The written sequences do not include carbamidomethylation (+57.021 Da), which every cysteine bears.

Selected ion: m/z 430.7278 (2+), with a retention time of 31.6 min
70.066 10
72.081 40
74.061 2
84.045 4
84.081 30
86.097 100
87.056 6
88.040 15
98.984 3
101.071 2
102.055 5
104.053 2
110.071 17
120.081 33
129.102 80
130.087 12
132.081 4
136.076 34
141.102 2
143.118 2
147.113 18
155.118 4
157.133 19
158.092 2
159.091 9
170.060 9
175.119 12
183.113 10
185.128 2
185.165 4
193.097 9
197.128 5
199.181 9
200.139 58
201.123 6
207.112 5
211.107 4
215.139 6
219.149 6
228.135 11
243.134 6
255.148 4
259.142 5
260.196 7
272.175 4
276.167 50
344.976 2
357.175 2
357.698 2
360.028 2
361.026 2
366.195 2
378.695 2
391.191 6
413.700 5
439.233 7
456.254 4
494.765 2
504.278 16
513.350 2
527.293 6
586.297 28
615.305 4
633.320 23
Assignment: NLELDTR 75%
Measured neutral mass: 859.441 Da
Peak annotations:
70.066 10 ?
72.081 40 ?
74.061 2 immonium T
84.045 4 immonium E-H2O
84.081 30 ?
86.097 100 immonium L/I
87.056 6 a1
88.040 15 immonium D
98.984 3 ?
101.071 2 ?
102.055 5 immonium E
104.053 2 ?
110.071 17 ?
120.081 33 ?
129.102 80 ?
130.087 12 ?
132.081 4 ?
136.076 34 ?
141.102 2 ?
143.118 2 ?
147.113 18 ?
155.118 4 ?
157.133 19 ?
158.092 2 y1-NH3
159.091 9 ?
170.060 9 ?
175.119 12 y1
183.113 10 ?
185.128 2 ?
185.165 4 ?
193.097 9 ?
197.128 5 ?
199.181 9 ?
200.139 58 a2
201.123 6 ?
207.112 5 ?
211.107 4 b2-NH3
215.139 6 ?
219.149 6 ?
228.135 11 b2
243.134 6 ?
255.148 4 ?
259.142 5 y2-NH3
260.196 7 ?
272.175 4 ?
276.167 50 y2
344.976 2 ?
357.175 2 b3
357.698 2 ?
360.028 2 ?
361.026 2 ?
366.195 2 ?
378.695 2 ?
391.191 6 y3
413.700 5 ?
439.233 7 ?
456.254 4 ?
494.765 2 ?
504.278 16 y4
513.350 2 ?
527.293 6 ?
586.297 28 ?
615.305 4 y5-H2O
633.320 23 y5

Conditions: Sample organism: Nasonia vitripennis. The digest was prepared with trypsin. The experiment used Q Exactive HF as its mass spectrometer.